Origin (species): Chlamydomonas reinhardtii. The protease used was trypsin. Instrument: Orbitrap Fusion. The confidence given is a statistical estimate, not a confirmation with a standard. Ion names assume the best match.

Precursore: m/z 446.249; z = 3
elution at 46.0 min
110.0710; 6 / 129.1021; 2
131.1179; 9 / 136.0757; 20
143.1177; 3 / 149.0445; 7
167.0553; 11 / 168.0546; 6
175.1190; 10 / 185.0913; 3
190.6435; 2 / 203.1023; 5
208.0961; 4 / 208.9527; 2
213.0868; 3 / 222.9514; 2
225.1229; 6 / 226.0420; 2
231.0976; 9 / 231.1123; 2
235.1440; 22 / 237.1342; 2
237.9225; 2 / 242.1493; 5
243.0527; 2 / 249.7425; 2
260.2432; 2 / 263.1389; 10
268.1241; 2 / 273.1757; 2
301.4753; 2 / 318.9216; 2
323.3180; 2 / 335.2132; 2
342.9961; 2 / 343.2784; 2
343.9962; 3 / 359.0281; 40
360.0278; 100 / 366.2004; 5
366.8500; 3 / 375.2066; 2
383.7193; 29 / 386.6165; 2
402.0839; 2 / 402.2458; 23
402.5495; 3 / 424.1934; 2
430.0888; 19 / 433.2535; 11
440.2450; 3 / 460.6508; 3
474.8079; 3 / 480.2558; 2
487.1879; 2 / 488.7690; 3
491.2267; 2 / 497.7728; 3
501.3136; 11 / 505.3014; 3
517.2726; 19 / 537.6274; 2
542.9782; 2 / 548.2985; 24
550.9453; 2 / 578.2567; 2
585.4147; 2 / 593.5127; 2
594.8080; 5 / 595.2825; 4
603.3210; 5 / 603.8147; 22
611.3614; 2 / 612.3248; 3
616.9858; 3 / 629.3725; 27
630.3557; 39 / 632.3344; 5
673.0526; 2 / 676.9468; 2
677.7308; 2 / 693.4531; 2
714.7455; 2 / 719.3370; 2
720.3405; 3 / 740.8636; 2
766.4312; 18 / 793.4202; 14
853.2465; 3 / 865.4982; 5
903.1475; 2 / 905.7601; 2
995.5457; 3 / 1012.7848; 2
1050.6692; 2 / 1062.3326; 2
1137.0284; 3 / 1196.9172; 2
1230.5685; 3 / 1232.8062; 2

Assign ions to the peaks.
110.0710: immonium H | 175.1190: y1 | 225.1229: b2-NH3 | 242.1493: b2 | 375.2066: y6-NH3++ | 383.7193: y6++ | 402.2458: y3 | 433.2535: y7++ | 440.2450: precursor-H2O+++ | 488.7690: y8-H2O++ | 497.7728: y8++ | 501.3136: y4 | 548.2985: y9++ | 603.3210: y10-H2O++ | 603.8147: y10-NH3++ | 612.3248: y10++ | 629.3725: y5 | 766.4312: y6 | 865.4982: y7

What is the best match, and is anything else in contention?
1. LQTEVHQVNIR (99%)